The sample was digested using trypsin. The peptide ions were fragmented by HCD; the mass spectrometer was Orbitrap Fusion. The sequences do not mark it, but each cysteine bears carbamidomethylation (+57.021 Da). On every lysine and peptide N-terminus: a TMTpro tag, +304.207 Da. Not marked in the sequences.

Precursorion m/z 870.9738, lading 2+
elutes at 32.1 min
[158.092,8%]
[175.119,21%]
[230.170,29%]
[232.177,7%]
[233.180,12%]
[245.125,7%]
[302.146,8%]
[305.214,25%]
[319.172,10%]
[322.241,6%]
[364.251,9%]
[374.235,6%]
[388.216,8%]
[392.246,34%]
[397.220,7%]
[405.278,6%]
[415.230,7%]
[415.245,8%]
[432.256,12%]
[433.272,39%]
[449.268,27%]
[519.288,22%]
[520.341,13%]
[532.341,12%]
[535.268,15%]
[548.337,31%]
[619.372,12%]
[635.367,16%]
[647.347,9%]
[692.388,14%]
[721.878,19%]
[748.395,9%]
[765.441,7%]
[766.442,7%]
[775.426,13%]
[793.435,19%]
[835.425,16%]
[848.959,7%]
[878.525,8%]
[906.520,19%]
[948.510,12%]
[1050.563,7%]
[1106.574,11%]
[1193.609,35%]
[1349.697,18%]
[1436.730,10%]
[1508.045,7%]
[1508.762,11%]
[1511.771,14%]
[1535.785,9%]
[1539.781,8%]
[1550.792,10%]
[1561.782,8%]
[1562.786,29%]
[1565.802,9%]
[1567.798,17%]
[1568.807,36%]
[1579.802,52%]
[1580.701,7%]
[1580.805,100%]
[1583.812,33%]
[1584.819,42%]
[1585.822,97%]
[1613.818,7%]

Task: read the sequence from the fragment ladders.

With m/z 870.9738 and charge 2+, the precursor has a neutral mass of 1739.933 Da.

Starting from water plus a proton (19.018), the y series reads from the C-terminus:
y1 175.119: +156.101 = R
y3 319.172: +144.053 = a gap (could be G + S, in either order)
y4 432.256: +113.084 = L/I
y5 519.288: +87.032 = S
y6 647.347: +128.059 = Q
y7 748.395: +101.048 = T
y8 835.425: +87.030 = S
y9 948.510: +113.085 = L/I
y11 1106.574: +158.064 = a gap (could be A + S, or G + T, in either order)
y12 1193.609: +87.035 = S
y(n) 1349.697: +156.088 = a gap (could be R, or G + V, in either order)
Last y ion to MH+: 391.24 = S with the terminal +304.21

b ions: N-terminus first, starting mass one proton (1.007):
b1 392.246: +391.239 = S with the terminal +304.21
b2 449.268: +57.022 = G
b3 548.337: +99.069 = V
b4 635.367: +87.030 = S
b5 692.388: +57.021 = G
b6 793.435: +101.047 = T
b7 906.520: +113.085 = L/I

Putting the steps together: SGVSGTLSTQSL<gap 144.053>R. This is not a full sequence. L stands for leucine or isoleucine, which have the same mass.

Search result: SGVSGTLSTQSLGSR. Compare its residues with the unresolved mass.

The gap of 144.053 is GS, calculated 144.053.
Its calculated mass is 1739.934 Da, and the precursor gives 1739.933.

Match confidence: almost certain, 99%
Fragment matches: 158.092 is y1-17 | 175.119 is y1 | 245.125 is y2-17 | 302.146 is y3-17 | 305.214 is tag ion | 319.172 is y3 | 364.251 is a1 | 392.246 is b1 | 415.230 is y4-17 | 432.256 is y4 | 449.268 is b2 | 519.288 is y5 | 520.341 is a3 | 548.337 is b3 | 635.367 is b4 | 647.347 is y6 | 692.388 is b5 | 748.395 is y7 | 765.441 is a6 | 775.426 is b6-18 | 793.435 is b6 | 835.425 is y8 | 878.525 is a7 | 906.520 is b7 | 948.510 is y9 | 1106.574 is y11 | 1193.609 is y12 | 1349.697 is y14